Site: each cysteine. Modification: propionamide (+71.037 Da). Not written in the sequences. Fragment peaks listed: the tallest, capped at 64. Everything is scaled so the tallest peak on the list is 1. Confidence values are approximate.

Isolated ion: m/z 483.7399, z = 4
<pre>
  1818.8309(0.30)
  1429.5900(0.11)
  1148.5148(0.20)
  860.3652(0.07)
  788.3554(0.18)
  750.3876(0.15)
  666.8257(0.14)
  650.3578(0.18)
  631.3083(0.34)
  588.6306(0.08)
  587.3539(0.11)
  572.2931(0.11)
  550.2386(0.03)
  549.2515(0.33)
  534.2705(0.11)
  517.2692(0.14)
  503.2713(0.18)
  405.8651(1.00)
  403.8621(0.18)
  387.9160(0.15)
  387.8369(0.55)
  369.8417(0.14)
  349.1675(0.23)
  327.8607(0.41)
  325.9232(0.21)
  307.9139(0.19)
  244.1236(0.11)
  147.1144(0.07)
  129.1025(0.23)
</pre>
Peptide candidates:
  LDKENALDRAEQAESDK [uncertain]
  LDKENAIDRAEQAESDK [uncertain]
The I/L forms fit the peaks equally well.
Observed mass: 1930.930 Da
Identified fragments under the best match: 129.1025 y(1)-H2O; 147.1144 y(1); 349.1675 y(3); 549.2515 y(5); 631.3083 y(11) 2+; 666.8257 y(12) 2+; 788.3554 y(14) 2+; 860.3652 y(8)-NH3; 1148.5148 y(10); 1818.8309 y(16)

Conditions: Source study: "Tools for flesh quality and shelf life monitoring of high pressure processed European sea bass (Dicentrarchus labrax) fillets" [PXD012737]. The sample was obtained from Dicentrarchus labrax. The study tests how high pressure processing (600 MPa, 25 °C, 5 min) affects the quality and shelf life of European sea bass fillets stored at 2 °C, compared with unprocessed control fillets. Label-free SWATH-MS proteomics was run on pooled myofibrillar and sarcoplasmic protein extracts from control and processed fillets after short-term and long-term storage. The sample: run type: pooled QC. Proteins were subjected to digestion with trypsin. Note that the instrument was TripleTOF 5600.